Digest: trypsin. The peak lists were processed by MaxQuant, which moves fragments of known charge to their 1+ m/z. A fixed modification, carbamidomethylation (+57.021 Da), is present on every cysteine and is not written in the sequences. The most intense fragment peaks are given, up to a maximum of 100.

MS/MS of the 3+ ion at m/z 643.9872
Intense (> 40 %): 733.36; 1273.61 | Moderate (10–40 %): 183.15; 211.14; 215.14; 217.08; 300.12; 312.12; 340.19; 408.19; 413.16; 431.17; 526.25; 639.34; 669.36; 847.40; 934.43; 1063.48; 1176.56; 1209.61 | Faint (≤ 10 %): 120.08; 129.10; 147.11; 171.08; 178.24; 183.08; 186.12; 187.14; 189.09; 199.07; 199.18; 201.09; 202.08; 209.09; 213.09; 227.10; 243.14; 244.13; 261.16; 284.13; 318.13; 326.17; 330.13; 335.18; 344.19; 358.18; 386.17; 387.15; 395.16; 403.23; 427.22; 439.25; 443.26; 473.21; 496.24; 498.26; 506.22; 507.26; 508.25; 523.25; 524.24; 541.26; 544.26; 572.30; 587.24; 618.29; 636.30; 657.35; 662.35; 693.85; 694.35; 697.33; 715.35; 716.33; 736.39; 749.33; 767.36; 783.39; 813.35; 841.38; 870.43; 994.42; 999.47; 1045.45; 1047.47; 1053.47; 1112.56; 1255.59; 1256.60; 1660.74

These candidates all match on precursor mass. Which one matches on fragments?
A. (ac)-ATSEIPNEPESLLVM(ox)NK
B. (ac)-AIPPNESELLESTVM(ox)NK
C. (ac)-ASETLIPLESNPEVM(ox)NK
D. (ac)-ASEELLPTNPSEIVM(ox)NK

C; (ac)-ASETLIPLESNPEVM(ox)NK.

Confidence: very strong
Marked peaks: 129.10 is y1-H2O, 147.11 is y1, 183.08 is b2-H2O, 183.15 is internal IP-CO, 187.14 is internal TL-CO, 189.09 is internal SE-CO, 199.07 is internal SE-H2O, 201.09 is b2, 202.08 is internal SN, 209.09 is internal PE-H2O, 211.14 is internal IP, 215.14 is internal TL, 217.08 is internal SE, 227.10 is internal PE, 243.14 is internal LE, 244.13 is y2-NH3, 261.16 is y2, 300.12 is internal SET-H2O, 312.12 is b3-H2O, 318.13 is internal SET, 326.17 is internal PEV, 330.13 is b3, 340.19 is internal PLE, 358.18 is y6-H2O++, 408.19 is y3, 413.16 is b4-H2O, 427.22 is internal PLES, 443.26 is y4-CH4SO, 473.21 is internal PEVM(ox), 507.26 is y4, 526.25 is b5-H2O, 541.26 is internal PLESN, 544.26 is b5, 572.30 is y5-CH4SO, 618.29 is y5-H2O, 636.30 is y5, 639.34 is b6-H2O, 657.35 is b6, 669.36 is y6-CH4SO, 693.85 is y12++, 715.35 is y6-H2O, 716.33 is y6-NH3, 733.36 is y6, 736.39 is b7-H2O, 847.40 is y7, 870.43 is y8-CH4SO, 934.43 is y8, 999.47 is y9-CH4SO, 1063.48 is y9, 1112.56 is y10-CH4SO, 1176.56 is y10, 1209.61 is y11-CH4SO, 1256.60 is y11-NH3, 1273.61 is y11